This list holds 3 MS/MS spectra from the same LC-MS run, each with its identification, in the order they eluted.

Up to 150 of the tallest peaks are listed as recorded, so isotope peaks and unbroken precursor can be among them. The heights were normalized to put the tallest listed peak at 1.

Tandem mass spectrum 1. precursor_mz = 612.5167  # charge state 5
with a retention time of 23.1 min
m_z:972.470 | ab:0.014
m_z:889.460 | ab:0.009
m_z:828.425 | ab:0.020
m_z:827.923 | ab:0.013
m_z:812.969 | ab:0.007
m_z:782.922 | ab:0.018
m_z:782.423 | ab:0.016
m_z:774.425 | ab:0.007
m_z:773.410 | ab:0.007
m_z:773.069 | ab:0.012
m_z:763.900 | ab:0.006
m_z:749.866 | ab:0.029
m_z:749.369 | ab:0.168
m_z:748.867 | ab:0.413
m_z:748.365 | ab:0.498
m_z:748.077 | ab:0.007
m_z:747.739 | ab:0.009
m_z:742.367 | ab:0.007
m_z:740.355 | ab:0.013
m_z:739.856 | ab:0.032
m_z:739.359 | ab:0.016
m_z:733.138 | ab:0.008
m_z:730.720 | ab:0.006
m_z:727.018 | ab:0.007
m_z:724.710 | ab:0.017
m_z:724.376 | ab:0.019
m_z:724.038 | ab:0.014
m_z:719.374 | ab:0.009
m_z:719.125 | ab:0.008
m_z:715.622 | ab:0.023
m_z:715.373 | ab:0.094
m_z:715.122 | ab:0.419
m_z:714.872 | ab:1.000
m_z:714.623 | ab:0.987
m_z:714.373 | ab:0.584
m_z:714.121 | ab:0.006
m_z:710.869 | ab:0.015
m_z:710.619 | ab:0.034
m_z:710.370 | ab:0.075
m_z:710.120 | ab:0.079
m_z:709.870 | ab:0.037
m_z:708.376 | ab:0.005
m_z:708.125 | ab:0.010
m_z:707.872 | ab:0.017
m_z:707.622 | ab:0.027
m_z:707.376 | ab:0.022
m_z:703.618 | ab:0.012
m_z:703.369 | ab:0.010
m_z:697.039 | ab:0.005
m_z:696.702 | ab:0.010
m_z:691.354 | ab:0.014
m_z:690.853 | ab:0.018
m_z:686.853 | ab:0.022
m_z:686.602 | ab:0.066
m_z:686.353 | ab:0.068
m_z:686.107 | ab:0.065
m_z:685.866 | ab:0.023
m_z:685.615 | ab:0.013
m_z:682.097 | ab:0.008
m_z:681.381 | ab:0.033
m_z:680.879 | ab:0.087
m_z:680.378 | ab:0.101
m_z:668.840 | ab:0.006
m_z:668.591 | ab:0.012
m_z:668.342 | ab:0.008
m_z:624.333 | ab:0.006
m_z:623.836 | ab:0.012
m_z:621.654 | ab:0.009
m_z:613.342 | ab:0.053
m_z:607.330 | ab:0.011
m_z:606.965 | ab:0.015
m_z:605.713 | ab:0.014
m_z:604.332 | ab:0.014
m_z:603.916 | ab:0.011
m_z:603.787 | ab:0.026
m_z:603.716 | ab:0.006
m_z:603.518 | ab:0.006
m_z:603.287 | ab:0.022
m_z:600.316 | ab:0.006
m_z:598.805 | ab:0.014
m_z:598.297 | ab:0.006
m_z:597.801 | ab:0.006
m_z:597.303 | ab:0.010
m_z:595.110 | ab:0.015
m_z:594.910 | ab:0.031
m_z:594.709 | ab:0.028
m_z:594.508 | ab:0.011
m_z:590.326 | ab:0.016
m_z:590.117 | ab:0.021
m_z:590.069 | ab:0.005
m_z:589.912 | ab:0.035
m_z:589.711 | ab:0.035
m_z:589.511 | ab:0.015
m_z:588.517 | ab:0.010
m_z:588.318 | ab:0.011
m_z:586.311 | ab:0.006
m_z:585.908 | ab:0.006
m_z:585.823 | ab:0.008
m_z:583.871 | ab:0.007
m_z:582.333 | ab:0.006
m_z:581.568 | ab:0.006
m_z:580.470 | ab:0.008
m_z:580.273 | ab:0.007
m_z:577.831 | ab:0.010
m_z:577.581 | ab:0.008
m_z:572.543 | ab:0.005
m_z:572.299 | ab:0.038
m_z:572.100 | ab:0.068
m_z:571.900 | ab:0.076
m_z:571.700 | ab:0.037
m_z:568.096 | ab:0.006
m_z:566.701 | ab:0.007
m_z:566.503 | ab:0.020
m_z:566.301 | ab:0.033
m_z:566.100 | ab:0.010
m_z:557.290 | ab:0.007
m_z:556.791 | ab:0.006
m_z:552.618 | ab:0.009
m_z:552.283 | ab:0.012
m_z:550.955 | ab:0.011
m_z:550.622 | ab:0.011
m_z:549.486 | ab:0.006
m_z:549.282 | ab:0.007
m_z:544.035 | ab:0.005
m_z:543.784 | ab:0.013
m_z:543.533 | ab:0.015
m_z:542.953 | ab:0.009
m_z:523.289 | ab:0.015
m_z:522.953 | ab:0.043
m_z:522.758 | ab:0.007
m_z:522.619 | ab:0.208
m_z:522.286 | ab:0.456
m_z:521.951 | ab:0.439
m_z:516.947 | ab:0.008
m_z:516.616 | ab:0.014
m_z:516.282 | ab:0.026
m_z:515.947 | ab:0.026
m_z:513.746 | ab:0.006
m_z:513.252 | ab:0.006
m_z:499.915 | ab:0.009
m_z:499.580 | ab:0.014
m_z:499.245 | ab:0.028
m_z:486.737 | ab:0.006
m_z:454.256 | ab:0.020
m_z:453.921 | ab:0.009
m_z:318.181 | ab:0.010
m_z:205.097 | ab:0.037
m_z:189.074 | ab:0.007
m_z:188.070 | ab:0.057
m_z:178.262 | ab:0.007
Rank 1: DNRNNKQTPKSPDFRKKDDRTQALW (strong)
Monoisotopic mass: 3057.5493 Da; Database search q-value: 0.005; Organism: Chlamydomonas reinhardtii
Identified fragments:
mz,ion
205.097,y1
318.181,y2
499.245,b13+++
499.580,b13+++ isotope
499.915,b13+++ 2nd isotope
521.951,y12+++
522.286,y12+++ isotope
522.619,y12+++ 2nd isotope
522.953,y12+++ 3rd isotope
566.701,y23^5
589.511,y24^5
589.711,y24^5 isotope
589.912,y24^5 2nd isotope
590.117,y24^5 3rd isotope
598.805,b10++
600.316,y5-H2O
621.654,y15+++
690.853,b12++
691.354,b12++ isotope
696.702,y17+++
697.039,y17+++ isotope
724.038,b18+++
724.376,b18+++ isotope
724.710,b18+++ 2nd isotope
739.359,b13-H2O++
739.856,b13-NH3++
740.355,b13-NH3++ isotope
742.367,b6
748.365,b13++
748.867,b13++ isotope
749.369,b13++ 2nd isotope
749.866,b13++ 3rd isotope
773.069,y19+++
773.410,y19+++ isotope
774.425,y6
782.423,y12++
782.922,y12++ isotope
889.460,y7

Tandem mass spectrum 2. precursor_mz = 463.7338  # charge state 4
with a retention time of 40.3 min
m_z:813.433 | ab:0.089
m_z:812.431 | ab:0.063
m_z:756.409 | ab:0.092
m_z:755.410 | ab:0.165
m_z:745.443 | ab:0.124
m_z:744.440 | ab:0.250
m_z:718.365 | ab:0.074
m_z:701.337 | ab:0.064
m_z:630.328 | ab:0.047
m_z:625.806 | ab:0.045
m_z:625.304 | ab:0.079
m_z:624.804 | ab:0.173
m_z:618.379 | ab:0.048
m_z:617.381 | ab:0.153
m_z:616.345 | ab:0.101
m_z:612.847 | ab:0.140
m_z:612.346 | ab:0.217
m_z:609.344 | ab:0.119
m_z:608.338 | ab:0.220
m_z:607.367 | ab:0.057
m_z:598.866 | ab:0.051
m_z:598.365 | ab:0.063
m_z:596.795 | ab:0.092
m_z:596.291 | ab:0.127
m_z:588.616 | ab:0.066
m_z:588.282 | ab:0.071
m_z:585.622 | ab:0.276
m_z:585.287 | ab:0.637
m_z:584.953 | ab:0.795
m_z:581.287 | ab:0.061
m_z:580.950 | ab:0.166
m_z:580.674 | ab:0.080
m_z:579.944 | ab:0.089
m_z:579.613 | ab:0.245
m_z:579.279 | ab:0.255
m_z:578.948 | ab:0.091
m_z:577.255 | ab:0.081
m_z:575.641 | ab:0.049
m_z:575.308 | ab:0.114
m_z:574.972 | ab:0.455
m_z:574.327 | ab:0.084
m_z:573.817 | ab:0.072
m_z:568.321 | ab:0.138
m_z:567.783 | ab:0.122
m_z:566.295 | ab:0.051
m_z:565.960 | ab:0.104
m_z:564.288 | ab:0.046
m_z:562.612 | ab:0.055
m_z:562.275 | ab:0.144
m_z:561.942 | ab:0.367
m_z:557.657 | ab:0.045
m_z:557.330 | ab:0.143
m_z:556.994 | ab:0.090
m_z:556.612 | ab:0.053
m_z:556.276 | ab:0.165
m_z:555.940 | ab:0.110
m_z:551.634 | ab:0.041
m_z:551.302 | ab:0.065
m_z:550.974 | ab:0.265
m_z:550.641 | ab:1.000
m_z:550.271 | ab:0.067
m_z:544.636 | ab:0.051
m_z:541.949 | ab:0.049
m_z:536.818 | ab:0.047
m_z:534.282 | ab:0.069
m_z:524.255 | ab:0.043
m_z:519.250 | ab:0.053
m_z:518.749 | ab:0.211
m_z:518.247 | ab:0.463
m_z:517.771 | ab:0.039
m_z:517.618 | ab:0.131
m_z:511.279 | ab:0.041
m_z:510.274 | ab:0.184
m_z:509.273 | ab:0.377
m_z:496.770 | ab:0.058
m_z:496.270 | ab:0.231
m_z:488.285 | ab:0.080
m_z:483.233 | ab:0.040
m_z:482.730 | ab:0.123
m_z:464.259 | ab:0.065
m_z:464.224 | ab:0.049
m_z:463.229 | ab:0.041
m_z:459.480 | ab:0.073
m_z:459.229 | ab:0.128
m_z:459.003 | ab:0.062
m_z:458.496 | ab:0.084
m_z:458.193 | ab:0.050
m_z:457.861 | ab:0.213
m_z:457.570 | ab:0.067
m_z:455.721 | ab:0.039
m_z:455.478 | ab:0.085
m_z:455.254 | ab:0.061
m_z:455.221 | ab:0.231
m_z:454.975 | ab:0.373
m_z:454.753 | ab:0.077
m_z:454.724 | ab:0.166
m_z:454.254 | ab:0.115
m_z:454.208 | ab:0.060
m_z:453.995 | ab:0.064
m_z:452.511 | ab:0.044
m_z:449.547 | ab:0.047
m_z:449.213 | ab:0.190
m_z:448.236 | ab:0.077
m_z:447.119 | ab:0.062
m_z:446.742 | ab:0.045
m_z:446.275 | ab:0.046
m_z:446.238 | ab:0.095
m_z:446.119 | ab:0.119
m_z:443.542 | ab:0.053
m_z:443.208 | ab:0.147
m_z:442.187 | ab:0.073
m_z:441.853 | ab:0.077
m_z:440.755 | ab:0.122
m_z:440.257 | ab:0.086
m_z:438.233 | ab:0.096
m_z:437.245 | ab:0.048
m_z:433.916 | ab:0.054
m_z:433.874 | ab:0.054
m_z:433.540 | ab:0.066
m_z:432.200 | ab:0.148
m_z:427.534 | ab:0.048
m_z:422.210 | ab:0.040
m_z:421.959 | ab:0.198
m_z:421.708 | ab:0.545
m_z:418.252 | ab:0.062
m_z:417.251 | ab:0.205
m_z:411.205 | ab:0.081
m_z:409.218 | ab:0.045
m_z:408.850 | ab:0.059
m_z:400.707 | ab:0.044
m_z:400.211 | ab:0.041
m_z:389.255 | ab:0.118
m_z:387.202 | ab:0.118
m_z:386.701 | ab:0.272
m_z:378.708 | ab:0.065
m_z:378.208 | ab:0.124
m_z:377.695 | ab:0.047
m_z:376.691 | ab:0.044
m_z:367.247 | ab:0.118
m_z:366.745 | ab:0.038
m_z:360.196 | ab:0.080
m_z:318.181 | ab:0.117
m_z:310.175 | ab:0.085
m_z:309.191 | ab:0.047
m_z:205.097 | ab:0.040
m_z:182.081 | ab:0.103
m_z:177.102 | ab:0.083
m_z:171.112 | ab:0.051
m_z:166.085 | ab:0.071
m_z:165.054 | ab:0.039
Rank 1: VSRFNGGVAPDHSKSFF (very strong)
Monoisotopic mass: 1850.9064 Da; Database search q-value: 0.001; Organism: Chlamydomonas reinhardtii
Identified fragments:
mz,ion
166.085,y1
376.691,y6++
400.211,b8-H2O++
400.707,b8-NH3++
409.218,b8++
459.229,precursor-H2O++++
459.480,precursor-NH3++++
482.730,y8++
483.233,y8++ isotope
510.274,y4-H2O
511.279,y4-H2O isotope
518.247,y9++
518.749,y9++ isotope
519.250,y9++ 2nd isotope
555.940,y15+++
556.276,y15+++ isotope
556.612,y15+++ 2nd isotope
567.783,y10++
584.953,y16+++
585.287,y16+++ isotope
585.622,y16+++ 2nd isotope
596.291,y11++
596.795,y11++ isotope
624.804,y12++
625.304,y12++ isotope
625.806,y12++ 2nd isotope
701.337,b7-NH3
718.365,b7

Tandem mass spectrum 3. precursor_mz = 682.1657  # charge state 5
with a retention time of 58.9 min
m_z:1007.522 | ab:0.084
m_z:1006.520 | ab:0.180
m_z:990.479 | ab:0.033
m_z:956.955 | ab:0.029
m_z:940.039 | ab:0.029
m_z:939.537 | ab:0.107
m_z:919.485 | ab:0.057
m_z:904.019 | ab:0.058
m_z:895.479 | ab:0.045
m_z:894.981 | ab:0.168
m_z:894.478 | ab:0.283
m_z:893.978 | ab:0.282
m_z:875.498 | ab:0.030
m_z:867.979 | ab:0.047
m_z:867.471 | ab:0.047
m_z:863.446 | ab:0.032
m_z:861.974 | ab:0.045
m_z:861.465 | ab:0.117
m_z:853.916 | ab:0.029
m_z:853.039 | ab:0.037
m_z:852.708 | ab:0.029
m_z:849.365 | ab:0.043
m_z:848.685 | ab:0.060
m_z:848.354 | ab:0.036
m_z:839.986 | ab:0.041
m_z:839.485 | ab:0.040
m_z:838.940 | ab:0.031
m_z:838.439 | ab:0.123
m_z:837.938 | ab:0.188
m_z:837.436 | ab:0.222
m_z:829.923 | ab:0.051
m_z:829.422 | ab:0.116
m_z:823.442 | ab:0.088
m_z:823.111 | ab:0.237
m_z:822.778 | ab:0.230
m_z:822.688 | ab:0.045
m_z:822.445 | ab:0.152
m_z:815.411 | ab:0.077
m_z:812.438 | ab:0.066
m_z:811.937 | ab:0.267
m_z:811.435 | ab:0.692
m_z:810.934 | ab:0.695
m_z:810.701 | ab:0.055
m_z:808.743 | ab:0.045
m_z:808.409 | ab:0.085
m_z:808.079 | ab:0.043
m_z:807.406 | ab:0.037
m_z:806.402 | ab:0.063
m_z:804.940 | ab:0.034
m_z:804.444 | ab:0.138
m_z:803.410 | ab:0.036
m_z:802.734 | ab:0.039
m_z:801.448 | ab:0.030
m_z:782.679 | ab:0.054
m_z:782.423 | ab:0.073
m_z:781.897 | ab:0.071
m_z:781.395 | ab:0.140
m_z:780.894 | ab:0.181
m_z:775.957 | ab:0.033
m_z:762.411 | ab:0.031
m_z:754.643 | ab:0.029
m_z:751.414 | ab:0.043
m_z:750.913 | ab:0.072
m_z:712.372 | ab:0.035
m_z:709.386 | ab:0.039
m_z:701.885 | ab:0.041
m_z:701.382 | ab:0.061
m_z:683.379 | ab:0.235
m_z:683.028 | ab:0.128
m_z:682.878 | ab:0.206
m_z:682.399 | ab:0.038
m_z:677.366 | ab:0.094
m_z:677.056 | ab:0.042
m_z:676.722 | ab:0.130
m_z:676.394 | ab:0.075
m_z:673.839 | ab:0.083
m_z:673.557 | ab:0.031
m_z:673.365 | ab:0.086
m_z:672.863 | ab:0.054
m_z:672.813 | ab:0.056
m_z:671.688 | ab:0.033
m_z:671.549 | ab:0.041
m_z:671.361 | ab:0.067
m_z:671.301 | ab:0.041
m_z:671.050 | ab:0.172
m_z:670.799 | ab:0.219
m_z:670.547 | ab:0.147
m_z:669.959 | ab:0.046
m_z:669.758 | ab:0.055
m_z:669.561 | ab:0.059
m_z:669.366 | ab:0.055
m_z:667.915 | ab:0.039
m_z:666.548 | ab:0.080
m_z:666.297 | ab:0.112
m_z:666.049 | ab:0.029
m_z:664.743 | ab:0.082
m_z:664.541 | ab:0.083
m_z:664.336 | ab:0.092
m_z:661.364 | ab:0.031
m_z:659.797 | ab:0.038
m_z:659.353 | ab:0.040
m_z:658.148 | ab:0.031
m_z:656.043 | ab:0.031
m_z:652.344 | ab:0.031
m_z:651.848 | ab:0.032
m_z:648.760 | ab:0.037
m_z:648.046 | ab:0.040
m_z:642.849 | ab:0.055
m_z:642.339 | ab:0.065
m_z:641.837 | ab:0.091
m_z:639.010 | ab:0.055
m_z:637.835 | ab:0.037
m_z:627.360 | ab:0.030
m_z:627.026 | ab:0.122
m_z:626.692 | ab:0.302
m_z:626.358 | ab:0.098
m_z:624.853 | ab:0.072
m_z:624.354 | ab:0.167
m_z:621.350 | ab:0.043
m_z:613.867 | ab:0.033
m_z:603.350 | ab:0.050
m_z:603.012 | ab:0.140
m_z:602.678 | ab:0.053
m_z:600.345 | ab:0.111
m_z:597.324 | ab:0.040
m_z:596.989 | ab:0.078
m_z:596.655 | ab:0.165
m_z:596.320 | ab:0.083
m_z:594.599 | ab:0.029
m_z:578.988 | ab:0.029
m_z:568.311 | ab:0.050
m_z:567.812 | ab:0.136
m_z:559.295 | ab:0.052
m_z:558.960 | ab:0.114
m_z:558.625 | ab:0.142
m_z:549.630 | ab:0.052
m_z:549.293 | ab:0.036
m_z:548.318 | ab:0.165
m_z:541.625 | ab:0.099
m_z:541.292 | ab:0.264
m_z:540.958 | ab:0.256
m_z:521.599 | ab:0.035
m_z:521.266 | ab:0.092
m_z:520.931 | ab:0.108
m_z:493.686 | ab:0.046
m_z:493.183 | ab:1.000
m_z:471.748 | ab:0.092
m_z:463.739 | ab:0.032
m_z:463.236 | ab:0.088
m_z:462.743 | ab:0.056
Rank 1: KARISRGELDSAM[Oxidation]ELLPQIPKDQHNAVARF (strong)
Monoisotopic mass: 3405.7939 Da; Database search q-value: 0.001; Organism: Chlamydomonas reinhardtii
Identified fragments:
mz,ion
463.236,y8-NH3++
463.739,y8-NH3++ isotope
471.748,y8++
520.931,b14+++
521.266,b14+++ isotope
521.599,b14+++ 2nd isotope
540.958,y14+++
541.292,y14+++ isotope
541.625,y14+++ 2nd isotope
558.625,b15+++
558.960,b15+++ isotope
559.295,b15+++ 2nd isotope
596.320,b16+++
596.655,b16+++ isotope
596.989,b16+++ 2nd isotope
597.324,b16+++ 3rd isotope
641.837,y11++
642.339,y28^5
642.849,b12++
659.353,y17+++
669.366,precursor-CH4SO^5
669.561,precursor-CH4SO^5 isotope
669.758,precursor-CH4SO^5 2nd isotope
669.959,precursor-CH4SO^5 3rd isotope
671.361,b18+++
677.366,y6
762.411,y13++
780.894,b14++
781.395,b14++ isotope
781.897,b14++ 2nd isotope
810.934,y14++
811.435,y14++ isotope
811.937,y14++ 2nd isotope
812.438,y14++ 3rd isotope
822.445,b22+++
822.778,b22+++ isotope
823.111,b22+++ 2nd isotope
823.442,b22+++ 3rd isotope
837.436,b15++
837.938,b15++ isotope
838.439,b15++ 2nd isotope
838.940,b15++ 3rd isotope
867.471,y15++
867.979,y15++ isotope
893.978,b16++
894.478,b16++ isotope
894.981,b16++ 2nd isotope
895.479,b16++ 3rd isotope

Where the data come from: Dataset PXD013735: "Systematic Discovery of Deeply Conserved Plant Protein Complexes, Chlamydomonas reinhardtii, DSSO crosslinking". The material is from Chlamydomonas reinhardtii. Co-fractionation and crosslinking mass spectrometry to discover conserved protein complexes in Chlamydomonas reinhardtii. A native cell extract was separated by size exclusion chromatography. Each fraction was crosslinked with DSSO and digested with trypsin or chymotrypsin, and each digest was run twice. The sample: run type: fraction series; strain: UTEX 90; material: whole-cell native extract; treatment: DSSO crosslinking (0.5 mM, 1 hour); extract: size exclusion chromatography fraction of native extract; fraction: SEC fraction 15. The enzyme used for digestion was chymotrypsin. Instrument = Orbitrap Fusion Lumos; fragmentation = CID.